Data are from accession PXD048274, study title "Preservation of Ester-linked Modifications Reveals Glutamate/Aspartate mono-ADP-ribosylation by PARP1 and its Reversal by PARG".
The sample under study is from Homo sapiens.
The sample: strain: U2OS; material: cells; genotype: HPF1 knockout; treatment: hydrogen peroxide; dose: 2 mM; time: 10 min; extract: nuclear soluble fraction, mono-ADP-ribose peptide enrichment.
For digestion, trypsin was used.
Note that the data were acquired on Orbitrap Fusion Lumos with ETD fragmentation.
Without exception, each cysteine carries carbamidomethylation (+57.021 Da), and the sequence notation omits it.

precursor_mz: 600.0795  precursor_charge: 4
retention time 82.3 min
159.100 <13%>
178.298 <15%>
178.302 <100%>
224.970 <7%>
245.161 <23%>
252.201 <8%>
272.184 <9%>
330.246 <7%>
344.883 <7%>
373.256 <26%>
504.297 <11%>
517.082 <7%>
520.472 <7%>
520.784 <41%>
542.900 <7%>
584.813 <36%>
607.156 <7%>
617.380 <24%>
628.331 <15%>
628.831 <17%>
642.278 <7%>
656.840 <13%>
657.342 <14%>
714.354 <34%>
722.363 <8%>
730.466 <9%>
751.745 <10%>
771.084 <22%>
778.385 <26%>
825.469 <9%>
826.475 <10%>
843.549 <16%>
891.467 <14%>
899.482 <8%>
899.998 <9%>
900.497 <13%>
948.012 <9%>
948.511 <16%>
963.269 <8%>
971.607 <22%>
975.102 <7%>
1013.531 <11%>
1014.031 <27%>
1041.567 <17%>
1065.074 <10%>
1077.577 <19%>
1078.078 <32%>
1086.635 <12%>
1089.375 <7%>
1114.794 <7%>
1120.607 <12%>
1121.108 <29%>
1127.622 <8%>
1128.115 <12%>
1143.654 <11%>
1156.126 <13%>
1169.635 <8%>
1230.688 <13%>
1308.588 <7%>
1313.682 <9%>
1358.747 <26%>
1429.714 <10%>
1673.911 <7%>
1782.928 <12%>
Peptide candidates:
- AGVKMILIQDGSQNTNVDKPLR (confidence 0.99)
PTMs: none
Formula: C102H177N31O33S
Cleavages seen: 15 of 21
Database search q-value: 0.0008
From protein: Far upstream element-binding protein 2 (KHSRP, Q92945)
Location: 263-284
Species: Homo sapiens
Identified fragments:
- z1, 159.100
- z2, 272.184
- z7, 825.469
- z9 2+, 520.784
- z10 2+, 584.813
- z11 2+, 628.331
- z12 2+, 656.840
- z13 2+, 714.354
- z14 2+, 778.385
- z16 2+, 891.467
- z17 2+, 948.012
- z18 2+, 1013.531
- z19 2+, 1077.577
- z20 3+, 751.745
- c3, 245.161
- c4, 373.256
- c5, 504.297
- c6, 617.380
- c7, 730.466
- c8, 843.549
- c9, 971.607
- c10, 1086.635
- c11, 1143.654
- c12, 1230.688
- c13, 1358.747
- c21 2+, 1120.607
- z7+H, 826.475
- z9+H, 1041.567
- z10+H, 1169.635
- z12+H, 1313.682
- z16+H, 1782.928
- z11 2+ isotope, 628.831
- z12 2+ isotope, 657.342
- z17 2+ isotope, 948.511
- z19 2+ isotope, 1078.078
- c21 2+ isotope, 1121.108